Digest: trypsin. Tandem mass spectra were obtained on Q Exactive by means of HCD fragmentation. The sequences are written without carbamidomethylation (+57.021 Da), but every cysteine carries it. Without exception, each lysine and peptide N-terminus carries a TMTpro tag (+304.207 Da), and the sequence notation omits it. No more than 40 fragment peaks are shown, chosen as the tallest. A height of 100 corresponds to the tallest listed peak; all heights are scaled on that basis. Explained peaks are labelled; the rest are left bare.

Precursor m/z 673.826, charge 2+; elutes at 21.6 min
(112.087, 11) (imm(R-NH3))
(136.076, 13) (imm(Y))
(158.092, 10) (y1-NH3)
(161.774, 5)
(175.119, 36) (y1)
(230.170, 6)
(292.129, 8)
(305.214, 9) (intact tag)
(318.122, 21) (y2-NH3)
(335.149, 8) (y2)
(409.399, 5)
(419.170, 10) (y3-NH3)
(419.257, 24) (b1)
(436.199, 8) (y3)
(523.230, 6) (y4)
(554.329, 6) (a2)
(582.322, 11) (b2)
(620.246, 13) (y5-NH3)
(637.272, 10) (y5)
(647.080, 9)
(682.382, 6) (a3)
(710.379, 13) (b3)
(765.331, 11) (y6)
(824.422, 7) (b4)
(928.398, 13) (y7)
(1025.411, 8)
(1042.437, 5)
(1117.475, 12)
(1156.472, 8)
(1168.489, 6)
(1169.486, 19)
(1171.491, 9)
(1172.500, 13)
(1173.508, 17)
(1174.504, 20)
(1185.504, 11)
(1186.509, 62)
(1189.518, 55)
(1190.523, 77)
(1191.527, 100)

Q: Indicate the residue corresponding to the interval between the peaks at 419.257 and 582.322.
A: It works out to 163.065, which fits tyrosine (Y) (residue mass 163.063).

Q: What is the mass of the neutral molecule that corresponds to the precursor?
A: 1345.637 Da; that is (m/z − 1.00728) times 2.

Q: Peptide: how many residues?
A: 8 residues long.

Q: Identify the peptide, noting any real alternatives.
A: NYQNSTCR
Conf.: almost certain, 99%
Competing matches: none in contention